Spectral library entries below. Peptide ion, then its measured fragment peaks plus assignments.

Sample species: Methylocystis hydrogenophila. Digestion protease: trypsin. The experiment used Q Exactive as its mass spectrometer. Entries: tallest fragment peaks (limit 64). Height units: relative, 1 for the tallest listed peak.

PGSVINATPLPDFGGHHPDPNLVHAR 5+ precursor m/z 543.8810
1155.607 (0.05) y10
1018.543 (0.26) y9
1009.474 (0.06)
960.400 (0.10)
900.483 (0.04)
887.510 (0.38)
883.430 (0.40) y16++
870.467 (0.12)
834.901 (0.11) y15++
806.464 (0.34) y7
790.457 (0.16)
787.396 (0.19)
777.390 (0.16) y14++
748.314 (0.13)
741.426 (0.14)
722.384 (0.07) b8-H2O
719.420 (0.31)
703.857 (0.07) y13++
684.407 (0.05)
653.340 (0.32)
639.346 (0.12) b7
622.322 (0.05) b7-NH3
620.352 (0.32)
617.289 (0.13)
611.255 (0.08) internal PDFGGH
589.289 (0.33) y16+++
586.250 (0.04)
583.272 (0.05)
578.308 (0.06) y10++
568.311 (0.14) b6
556.290 (0.09)
551.286 (0.06) b6-NH3
535.785 (0.04)
526.242 (0.05)
521.284 (0.20)
509.775 (0.06) y9++
482.284 (0.07) y4
480.702 (0.07)
454.265 (0.10) b5
450.247 (0.06)
444.259 (1.00)
409.219 (0.06)
403.736 (0.14) y7++
383.217 (0.09) y3
374.662 (0.04)
367.235 (0.05)
361.697 (0.04)
357.193 (0.05)
347.699 (0.06)
341.182 (0.13) b4
327.174 (0.14)
323.171 (0.06) b4-H2O
320.177 (0.06)
313.186 (0.05) a4
285.088 (0.04)
284.658 (0.05)
272.176 (0.07)
268.166 (0.17)
242.114 (0.05) b3
219.113 (0.05)
213.087 (0.09)
211.144 (0.11)
201.123 (0.07)
191.118 (0.10)
How sure: near certain

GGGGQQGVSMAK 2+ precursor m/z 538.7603
962.468 (0.06) y10
905.448 (0.09) y9
848.423 (0.09) y8
831.404 (0.12) y8-NH3
720.369 (0.55) y7
703.346 (0.45) y7-NH3
702.365 (0.10) y7-H2O
592.313 (1.00) y6
535.290 (0.12) y5
530.253 (0.06) precursor-NH3++
529.761 (0.13) precursor-H2O++
485.211 (0.06) b6
473.227 (0.08) y10-NH3++
468.186 (0.07) b6-NH3
444.716 (0.16) y9-NH3++
436.223 (0.75) y4
427.688 (0.03)
416.209 (0.10) y8-NH3++
415.713 (0.15) y8-H2O++
394.137 (0.06)
374.176 (0.06)
357.151 (0.19) b5
354.138 (0.03)
351.683 (0.03) y7-H2O++
351.164 (0.03)
349.190 (0.23) y3
340.124 (0.25) b5-NH3
339.141 (0.09) b5-H2O
322.114 (0.06)
312.130 (0.11)
301.060 (0.06)
300.130 (0.07) internal GGGQ
297.120 (0.06)
295.103 (0.08)
283.103 (0.12)
257.123 (0.03) internal QQ
255.109 (0.07)
246.120 (0.22)
243.109 (0.18) internal GGQ
240.098 (0.10)
238.082 (0.06)
229.093 (0.21) b4
218.150 (0.45) y2
211.083 (0.07) b4-H2O
201.098 (0.13) a4
200.139 (0.06) y2-H2O
186.087 (0.22) internal GQ
184.072 (0.08)
172.072 (0.24) b3
169.061 (0.07)
147.113 (0.40) y1
136.076 (0.03)
132.077 (0.08)
130.086 (0.12) y1-NH3
129.102 (0.24) y1-H2O
129.066 (0.07)
127.050 (0.11)
115.050 (0.28) b2
110.072 (0.03)
101.071 (0.21) Imm-Q
87.056 (0.13) a2
86.097 (0.03)
84.081 (0.17) Imm-K-NH3
84.045 (0.09) Imm-Q-NH3
How sure: near certain

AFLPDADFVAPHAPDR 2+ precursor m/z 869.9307
1520.754 (0.04) y14
1407.667 (1.00) y13
1390.651 (0.02) y13-NH3
1353.671 (0.02)
1352.649 (0.04)
1310.612 (0.12) y12
1233.558 (0.07)
1195.585 (0.20) y11
1134.566 (0.03)
1124.549 (0.27) y10
1115.566 (0.07)
1047.523 (0.02) b10
1021.473 (0.09)
1009.523 (0.31) y9
976.490 (0.02)
950.430 (0.03)
862.454 (0.28) y8
829.416 (0.02)
763.385 (0.63) y7
760.880 (0.23) y14++
716.325 (0.12)
704.337 (0.92) y13++
698.315 (0.02)
695.331 (0.06) y13-H2O++
692.348 (0.85) y6
688.328 (0.05)
655.809 (0.05) y12++
645.285 (0.12) internal PDADFV
621.396 (0.04)
617.295 (0.06)
598.298 (0.12) y11++
595.297 (0.06) y5
558.311 (0.06)
546.220 (0.17) internal PDADF
528.208 (0.04)
518.226 (0.08)
512.236 (0.04)
505.264 (0.05) y9++
470.187 (0.02)
458.237 (0.16) y4
433.210 (0.02) internal ADFV
399.151 (0.35) internal PDAD
387.199 (0.34) y3
381.141 (0.02)
334.139 (0.02) internal ADF
332.197 (0.11) b3
326.171 (0.02) internal LPD
312.191 (0.02)
310.212 (0.04)
287.176 (0.03)
284.124 (0.17) internal PDA
227.103 (0.04)
219.113 (0.80) b2
213.087 (0.12) internal PD
211.144 (0.05) internal LP
201.123 (0.04)
191.118 (0.48) a2
185.092 (0.02) internal PD-CO
175.119 (0.22) y1
171.113 (0.02) internal VA
147.113 (0.02)
136.076 (0.08)
129.102 (0.05)
120.081 (0.18) Imm-F
How sure: near certain

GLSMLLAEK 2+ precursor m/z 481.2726
884.493 (0.03)
863.443 (0.04)
847.455 (0.03)
791.433 (0.39) y7
776.414 (0.01)
704.400 (0.10) y6
636.347 (0.02)
573.361 (0.21) y5
516.288 (0.03)
500.289 (0.05)
472.265 (0.04) precursor-H2O++
471.735 (0.03)
460.277 (0.13) y4
445.249 (0.04) internal LSML
432.226 (0.04)
361.196 (0.02)
347.193 (0.16) y3
332.164 (0.09) internal LSM
308.171 (0.03)
295.177 (0.05)
288.202 (0.10)
277.604 (0.04)
276.155 (0.05) y2
272.124 (0.03)
258.145 (0.13) b3
245.132 (0.02) internal ML
240.134 (0.06) b3-H2O
227.176 (0.04) internal LL
227.103 (0.02)
219.079 (0.07) internal SM
212.103 (0.02)
201.124 (0.05) internal LS
201.086 (0.01) internal AE
199.181 (0.04) internal LL-CO
197.129 (0.01)
195.088 (0.03)
191.085 (0.07) internal SM-CO
185.165 (0.03)
185.128 (0.07) internal LA
183.149 (0.03)
175.119 (0.08)
173.092 (0.02) internal AE-CO
171.113 (0.31) b2
169.133 (0.02)
157.133 (0.05) internal LA-CO
147.113 (0.14) y1
143.118 (1.00) a2
143.082 (0.06)
136.076 (0.09)
130.086 (0.06) y1-NH3
129.102 (0.16) y1-H2O
120.081 (0.16)
110.072 (0.11)
104.053 (0.07) Imm-M
102.055 (0.03) Imm-E
101.071 (0.02)
97.466 (0.01)
88.040 (0.02)
87.080 (0.03)
86.097 (0.93) Imm-L/I
84.081 (0.10) Imm-K-NH3
84.045 (0.05) Imm-E-H2O
72.081 (0.25)
70.066 (0.62)
How sure: near certain

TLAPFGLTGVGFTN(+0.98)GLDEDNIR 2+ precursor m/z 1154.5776
2023.980 (0.09)
2023.009 (0.12) y19
1925.938 (0.07) y18
1778.863 (0.21) y17
1721.830 (0.08) y16
1608.754 (0.57) y15
1591.758 (0.05)
1590.734 (0.04) y15-H2O
1507.705 (0.57) y14
1474.762 (0.05)
1450.685 (0.18) y13
1445.214 (0.06)
1444.740 (0.05)
1351.613 (1.00) y12
1334.623 (0.04)
1310.650 (0.05)
1294.594 (0.16) y11
1163.584 (0.03)
1147.520 (0.22) y10
1047.505 (0.22) y20++
1046.476 (0.13) y9
1038.509 (0.04) y20-H2O++
1011.992 (0.47) y19++
1002.979 (0.12) y19-H2O++
957.546 (0.06) b10
931.447 (0.37) y8
874.438 (0.05) y7
840.476 (0.05) b9-H2O
836.413 (0.07)
835.412 (0.05)
808.444 (0.03)
761.346 (0.10) y6
700.401 (0.05) b7
682.391 (0.06) b7-H2O
672.376 (0.14)
658.342 (0.08)
654.360 (0.05)
646.315 (0.20) y5
644.380 (0.10)
587.320 (0.11) b6
573.300 (0.09)
569.309 (0.07) b6-H2O
555.291 (0.04)
517.276 (0.09) y4
516.282 (0.12) internal PFGLT
498.268 (0.14)
486.271 (0.07)
458.280 (0.02)
442.210 (0.02)
428.251 (0.02)
415.233 (0.14) internal PFGL
402.247 (0.16) y3
387.238 (0.18)
319.177 (0.06)
316.165 (0.03) internal APF
302.150 (0.22) internal PFG
288.204 (0.03) y2
286.177 (0.07) b3
245.129 (0.11) internal PF
242.151 (0.03)
217.134 (0.13) internal PF-CO
215.139 (0.20) b2
187.144 (0.14) a2
175.119 (0.10) y1
How sure: near certain